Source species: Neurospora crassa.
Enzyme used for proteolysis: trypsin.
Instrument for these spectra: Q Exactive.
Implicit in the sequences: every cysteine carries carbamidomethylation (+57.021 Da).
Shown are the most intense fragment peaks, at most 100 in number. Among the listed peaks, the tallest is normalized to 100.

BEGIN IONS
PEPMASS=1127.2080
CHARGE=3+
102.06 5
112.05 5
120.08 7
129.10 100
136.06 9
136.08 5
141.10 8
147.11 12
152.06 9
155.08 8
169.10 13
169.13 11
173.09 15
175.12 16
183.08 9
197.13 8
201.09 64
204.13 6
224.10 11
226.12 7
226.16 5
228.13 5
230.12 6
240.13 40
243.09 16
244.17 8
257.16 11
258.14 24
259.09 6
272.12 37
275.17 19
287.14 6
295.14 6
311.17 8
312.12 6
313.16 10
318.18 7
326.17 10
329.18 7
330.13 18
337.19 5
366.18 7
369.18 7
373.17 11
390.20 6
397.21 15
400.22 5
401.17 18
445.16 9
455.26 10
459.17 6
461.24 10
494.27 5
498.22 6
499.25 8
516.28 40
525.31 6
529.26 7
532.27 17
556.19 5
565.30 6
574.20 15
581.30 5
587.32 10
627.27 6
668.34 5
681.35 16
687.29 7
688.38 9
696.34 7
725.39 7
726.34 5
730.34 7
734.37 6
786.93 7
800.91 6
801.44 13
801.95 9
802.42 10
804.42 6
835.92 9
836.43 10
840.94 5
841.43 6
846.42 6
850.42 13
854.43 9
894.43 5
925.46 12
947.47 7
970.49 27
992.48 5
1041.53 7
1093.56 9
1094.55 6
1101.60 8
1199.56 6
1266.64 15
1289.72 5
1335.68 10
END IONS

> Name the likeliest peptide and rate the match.
AEAEKPVEAPAPAAEEEVKS[Phospho]PGAAPANGVAADQK (0.99)

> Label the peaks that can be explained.
147.11 [y1+], 275.17 [y2+], 390.20 [y3+], 461.24 [y4+], 532.27 [y5+], 970.49 [y10+], 1041.53 [y11+], 1266.64 [y14+], 201.09 [b2+], 272.12 [b3+], 401.17 [b4+], 529.26 [b5+], 725.39 [b7+], 854.43 [b8+], 925.46 [b9+], 1093.56 [b11+], 129.10 [y1-H2O+], 257.16 [y2-H2O+], 258.14 [y2-NH3+], 373.17 [y3-NH3+], 668.34 [y15-H3PO4++], 183.08 [b2-H2O+], 173.09 [a2+], 1094.55 [precursor-H3PO4+++], 226.12 [int PGA], 228.13 [int GVA], 240.13 [int APA], 311.17 [int APAA], 312.12 [int EAE-H2O], 326.17 [int PVE], 329.18 [int AEK], 330.13 [int EAE], 337.19 [int APAP], 369.18 [int EAPA], 397.21 [int PVEA], 459.17 [int AEEE], 498.22 [int PAAEE], 565.30 [int PVEAPA], 627.27 [int PAAEEE], 102.06 [immonium E]